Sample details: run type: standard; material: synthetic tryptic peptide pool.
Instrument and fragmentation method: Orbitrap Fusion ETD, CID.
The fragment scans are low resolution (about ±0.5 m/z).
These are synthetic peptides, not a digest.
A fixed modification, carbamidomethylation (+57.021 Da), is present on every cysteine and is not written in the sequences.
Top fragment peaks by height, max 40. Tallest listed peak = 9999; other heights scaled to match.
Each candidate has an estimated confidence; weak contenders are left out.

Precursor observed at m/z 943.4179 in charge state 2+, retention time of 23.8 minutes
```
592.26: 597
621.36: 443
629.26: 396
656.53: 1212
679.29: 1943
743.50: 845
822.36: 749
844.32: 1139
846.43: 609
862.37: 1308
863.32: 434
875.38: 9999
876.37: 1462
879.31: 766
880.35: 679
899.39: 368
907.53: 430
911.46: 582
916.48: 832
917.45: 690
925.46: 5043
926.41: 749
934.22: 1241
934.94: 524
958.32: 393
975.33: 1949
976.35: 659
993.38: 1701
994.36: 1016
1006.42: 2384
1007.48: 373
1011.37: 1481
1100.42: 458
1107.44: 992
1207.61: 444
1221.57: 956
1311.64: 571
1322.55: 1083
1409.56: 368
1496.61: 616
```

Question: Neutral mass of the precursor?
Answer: Computed: 1884.821 Da. Method: (m/z − 1.00728) × 2.

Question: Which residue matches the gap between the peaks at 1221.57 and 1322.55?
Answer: A difference of 100.98 is observed; it matches threonine (T), residue mass 101.05.

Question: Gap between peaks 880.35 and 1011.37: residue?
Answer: The peaks are 131.02 apart, matching methionine (M) with residue mass 131.04.

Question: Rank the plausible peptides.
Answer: EIM[Oxidation]SSTNTMPVSSCTPK
Match probability: 99%
Close rivals: -

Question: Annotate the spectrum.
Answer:
592.26	y5
679.29	y6
822.36	y15^2
862.37	b8-H2O
875.38	y8
876.37	y8 iso1
880.35	b8
934.22	p-H2O^2
993.38	b9-H2O
1006.42	y9
1007.48	y9 iso1
1011.37	b9
1107.44	y10
1207.61	b11
1221.57	y11
1322.55	y12
1409.56	y13
1496.61	y14

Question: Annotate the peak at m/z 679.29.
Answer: m/z 679.29 corresponds to y6, i.e. the last 6 residues (SSCTPK), charge 1+.